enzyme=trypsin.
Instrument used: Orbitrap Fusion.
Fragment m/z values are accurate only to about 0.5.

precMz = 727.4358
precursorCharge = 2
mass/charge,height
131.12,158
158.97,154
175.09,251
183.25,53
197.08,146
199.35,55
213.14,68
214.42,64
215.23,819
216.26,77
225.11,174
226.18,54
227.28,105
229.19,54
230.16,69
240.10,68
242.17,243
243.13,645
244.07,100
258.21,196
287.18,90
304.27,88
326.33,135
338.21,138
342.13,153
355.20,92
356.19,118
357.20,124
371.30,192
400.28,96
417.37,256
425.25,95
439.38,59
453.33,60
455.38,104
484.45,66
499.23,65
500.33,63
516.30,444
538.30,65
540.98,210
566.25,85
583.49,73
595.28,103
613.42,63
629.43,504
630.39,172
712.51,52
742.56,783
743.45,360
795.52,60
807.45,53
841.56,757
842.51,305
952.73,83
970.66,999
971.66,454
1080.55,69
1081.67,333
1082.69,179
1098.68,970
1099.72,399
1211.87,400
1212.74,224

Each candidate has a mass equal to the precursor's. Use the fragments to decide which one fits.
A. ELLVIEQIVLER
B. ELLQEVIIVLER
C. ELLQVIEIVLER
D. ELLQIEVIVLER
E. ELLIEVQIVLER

The answer is ELLQEVIIVLER, option B. b and y ions matched: 11 for A, 16 for B, 12 for C, 11 for D and 9 for E.

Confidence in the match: confident
Peak identities: 970.66 y8 | 1098.68 y9 | 215.23 a2 | 742.56 y6 | 841.56 y7 | 243.13 b2 | 629.43 y5 | 971.66 y8 iso1 | 516.30 y4 | 1211.87 y10 | 1099.72 y9 iso1 | 743.45 y6 iso1 | 1081.67 y9-NH3 | 842.51 y7 iso1 | 417.37 y3 | 175.09 y1 | 1212.74 y10 iso1 | 540.98 y9-H2O++ | 1082.69 y9-NH3 iso1 | 225.11 b2-H2O | 630.39 y5 iso1 | 338.21 b3-H2O | 356.19 b3 | 595.28 b5-H2O | 400.28 y3-NH3 | 287.18 y2-NH3 | 304.27 y2 | 1080.55 y9-H2O | 484.45 b4 | 499.23 y4-NH3 | 613.42 b5 | 807.45 b7-H2O | 712.51 b6